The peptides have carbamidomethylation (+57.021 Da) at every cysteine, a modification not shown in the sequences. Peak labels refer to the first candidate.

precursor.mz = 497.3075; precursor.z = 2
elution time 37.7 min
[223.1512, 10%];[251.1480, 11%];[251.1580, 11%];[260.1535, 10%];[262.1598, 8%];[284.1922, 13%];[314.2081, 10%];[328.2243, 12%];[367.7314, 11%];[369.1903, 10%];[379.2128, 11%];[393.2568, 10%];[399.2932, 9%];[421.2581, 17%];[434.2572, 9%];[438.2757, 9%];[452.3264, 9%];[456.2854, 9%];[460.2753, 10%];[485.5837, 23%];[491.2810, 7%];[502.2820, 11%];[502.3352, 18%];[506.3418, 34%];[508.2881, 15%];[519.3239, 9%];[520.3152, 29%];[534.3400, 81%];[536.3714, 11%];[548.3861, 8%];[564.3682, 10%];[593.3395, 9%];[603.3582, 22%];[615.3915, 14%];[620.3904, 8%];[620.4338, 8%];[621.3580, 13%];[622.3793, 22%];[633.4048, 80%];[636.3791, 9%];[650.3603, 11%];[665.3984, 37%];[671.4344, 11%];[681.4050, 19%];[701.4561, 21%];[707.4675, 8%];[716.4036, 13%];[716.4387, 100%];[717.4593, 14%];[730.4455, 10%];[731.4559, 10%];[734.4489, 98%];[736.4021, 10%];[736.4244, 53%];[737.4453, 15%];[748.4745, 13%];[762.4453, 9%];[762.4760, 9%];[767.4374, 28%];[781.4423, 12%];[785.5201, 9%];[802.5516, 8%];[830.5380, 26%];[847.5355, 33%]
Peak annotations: 284.1922: b3, 314.2081: int. LVT, 367.7314: b7^2, 393.2568: a4, 421.2581: b4, 460.2753: y4, 506.3418: a5, 534.3400: b5, 615.3915: b6-H2O, 633.4048: b6, 716.4387: b7-H2O, 734.4489: b7, 767.4374: y7, 847.5355: b8
Potential peptides:
1. LLGHLVTLQ (99%)
Modified residues: none; Elemental formula: C46H80N12O12; Theoretical neutral mass: 992.6019 Da; Matched intensity: 44%; Bonds covered: 7 of 8; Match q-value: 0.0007; Peptide ends: one end was not made by the enzyme

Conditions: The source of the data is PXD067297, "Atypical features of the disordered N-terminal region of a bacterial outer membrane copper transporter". Organism of origin: Caulobacter vibrioides NA1000. The protease here was trypsin. The mass spectrometer was timsTOF Pro.